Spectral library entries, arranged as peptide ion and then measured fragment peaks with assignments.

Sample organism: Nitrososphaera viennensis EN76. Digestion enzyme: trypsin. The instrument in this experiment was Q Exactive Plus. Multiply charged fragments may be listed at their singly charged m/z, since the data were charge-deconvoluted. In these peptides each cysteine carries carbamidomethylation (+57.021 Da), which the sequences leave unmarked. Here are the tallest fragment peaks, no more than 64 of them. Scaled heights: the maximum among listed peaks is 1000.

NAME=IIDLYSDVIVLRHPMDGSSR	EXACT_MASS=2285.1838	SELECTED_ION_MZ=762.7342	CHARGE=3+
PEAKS
[175.119,20] y1,
[199.181,423] a2,
[201.124,37] internal-ID-CO,
[223.155,18],
[227.175,139] b2,
[229.118,43] internal-ID,
[234.145,17],
[242.150,12],
[251.150,16],
[342.202,340] b3,
[379.208,66],
[392.182,18] internal-DLY,
[406.204,293] y4,
[427.292,25] a4,
[455.285,30] b4,
[492.293,28],
[505.270,22] internal-IDLY,
[649.339,28],
[749.324,34] y7,
[886.377,33] y8,
[907.950,19] y16-NH3++,
[919.523,11],
[920.537,22],
[1032.009,33],
[1032.613,81],
[1063.567,13],
[1145.699,16],
[1146.690,21],
[1254.636,35] y11,
[1263.654,24],
[1282.757,74],
[1367.723,62] y12,
[1426.726,17],
[1466.790,198] y13,
[1523.893,34],
[1539.814,17],
[1581.821,75] y14,
[1651.829,22] y15-NH3,
[1654.833,89],
[1668.849,381] y15,
[1815.872,12],
[1831.913,474] y16,
[1944.998,242] y17,
[2042.022,60] y18-H2O,
[2044.007,42],
[2060.024,1000] y18,
[2173.107,148] y19,
[2228.215,23]
Estimated confidence: high

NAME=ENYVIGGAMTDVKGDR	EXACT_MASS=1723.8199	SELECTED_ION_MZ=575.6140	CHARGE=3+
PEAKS
[120.080,16],
[129.102,138],
[136.076,657] imm Y,
[141.066,19],
[141.102,100],
[157.061,23],
[157.133,239],
[160.079,25],
[169.097,90],
[171.148,26],
[175.119,311] y1,
[181.061,16],
[185.129,393],
[185.165,159] internal-VI-CO,
[186.087,120] internal-GGA,
[199.070,21],
[205.100,21] internal-MT-CO,
[209.055,19],
[210.025,296],
[212.021,140],
[213.160,25] internal-VI,
[215.083,17] internal-MT-H2O,
[216.098,17] a2,
[226.083,231] b2-H2O,
[228.134,59] internal-IGG,
[233.095,30] internal-MT,
[235.144,139] internal-YV-CO,
[241.129,76],
[244.093,392] b2,
[263.139,42] internal-YV,
[271.176,24],
[299.172,40] internal-IGGA,
[317.129,37] internal-GGAM,
[331.218,17],
[343.319,15],
[344.123,40],
[347.167,167] y3,
[361.151,212] internal-GAMT,
[383.222,16],
[389.145,285] b3-H2O,
[390.133,16] b3-NH3,
[395.709,61] y7++,
[407.157,228] b3,
[443.192,106],
[460.217,134],
[475.263,171] y4,
[475.927,24],
[488.215,88] b4-H2O,
[496.746,24] y9++,
[525.255,33] y10++,
[573.308,43],
[665.366,45],
[689.357,232] y6,
[753.394,16],
[770.440,34],
[790.408,390] y7,
[921.443,207] y8,
[992.469,21],
[1049.504,42] y10,
[1106.527,1000] y11,
[1219.596,25],
[1219.613,275] y12,
[1257.699,52],
[1425.782,767]
Estimated confidence: high